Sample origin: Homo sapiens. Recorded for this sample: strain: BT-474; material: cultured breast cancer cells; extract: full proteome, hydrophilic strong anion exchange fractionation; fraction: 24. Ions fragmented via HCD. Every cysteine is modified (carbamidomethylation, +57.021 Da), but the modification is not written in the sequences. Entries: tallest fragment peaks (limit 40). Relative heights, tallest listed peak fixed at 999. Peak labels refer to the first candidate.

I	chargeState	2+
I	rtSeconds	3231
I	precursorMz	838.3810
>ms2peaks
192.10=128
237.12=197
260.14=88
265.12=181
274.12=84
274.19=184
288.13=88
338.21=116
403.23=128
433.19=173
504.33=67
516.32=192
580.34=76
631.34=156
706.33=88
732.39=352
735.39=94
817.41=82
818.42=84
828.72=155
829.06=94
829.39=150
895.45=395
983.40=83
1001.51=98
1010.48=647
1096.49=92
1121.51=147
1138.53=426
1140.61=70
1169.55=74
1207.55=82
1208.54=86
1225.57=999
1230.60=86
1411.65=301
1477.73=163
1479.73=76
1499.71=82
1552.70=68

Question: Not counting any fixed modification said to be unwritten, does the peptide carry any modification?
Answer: None.

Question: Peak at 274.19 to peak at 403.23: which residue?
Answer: Observed difference: 129.04. Matching residue: glutamate (E). Residue mass: 129.04.

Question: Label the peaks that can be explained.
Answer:
- y2 +VR, 274.19
- y3 +E, 403.23
- y4 +L, 516.32
- y5 +D, 631.34
- y6 +T, 732.39
- y7 +Y, 895.45
- y8 +D, 1010.48
- y9 +Q, 1138.53
- y10 +S, 1225.57
- y11 +W, 1411.65
- y11 2+, 706.33
- b2 +YT, 265.12
- y9-NH3, 1121.51
- y10-H2O, 1207.55
- y10-NH3, 1208.54
- b3-H2O, 433.19
- a2, 237.12
- int. TW-CO, 260.14
- int. WS, 274.12
- int. TW, 288.13

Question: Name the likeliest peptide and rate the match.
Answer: YTWSQDYTDLEVR [confident]

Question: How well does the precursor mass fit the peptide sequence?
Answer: Calc. m/z 838.3836, error -3.1 ppm.